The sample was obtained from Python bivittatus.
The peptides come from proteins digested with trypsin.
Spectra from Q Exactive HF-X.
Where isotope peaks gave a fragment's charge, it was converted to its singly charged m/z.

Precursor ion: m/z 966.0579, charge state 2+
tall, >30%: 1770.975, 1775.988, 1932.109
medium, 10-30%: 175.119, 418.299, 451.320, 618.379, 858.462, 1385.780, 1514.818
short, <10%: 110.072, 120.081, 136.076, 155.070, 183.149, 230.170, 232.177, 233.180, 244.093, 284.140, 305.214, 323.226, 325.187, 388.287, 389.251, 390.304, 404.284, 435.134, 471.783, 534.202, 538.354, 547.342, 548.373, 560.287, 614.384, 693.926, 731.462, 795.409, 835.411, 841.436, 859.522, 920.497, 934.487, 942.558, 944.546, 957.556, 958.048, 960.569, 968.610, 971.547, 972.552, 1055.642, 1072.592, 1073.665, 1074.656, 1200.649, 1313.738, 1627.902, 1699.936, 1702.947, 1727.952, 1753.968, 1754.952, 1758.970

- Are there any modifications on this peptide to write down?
  Yes. Modification list: a TMTpro tag on the N-terminus.

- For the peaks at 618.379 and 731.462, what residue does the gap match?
  The gap is 113.083, which matches leucine or isoleucine (L/I), residue mass 113.084.

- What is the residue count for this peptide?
  Number of residues: 13.

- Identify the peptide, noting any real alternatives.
  (tmtpro)-LEAIQTLPWWTLR
Confidence: 0.99

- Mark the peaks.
  858.462,y6
418.299,b1
618.379,b3
175.119,y1
1200.649,y9
731.462,b4
547.342,b2
1313.738,y10
305.214,whole tag
960.569,b6
1072.592,y8
390.304,a1
859.522,b5
1055.642,b7-H2O
841.436,y6-NH3
942.558,b6-H2O
389.251,y3
971.547,y7

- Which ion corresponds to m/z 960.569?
  m/z 960.569, ion b6, the first 6 residues (LEAIQT), charge 1+.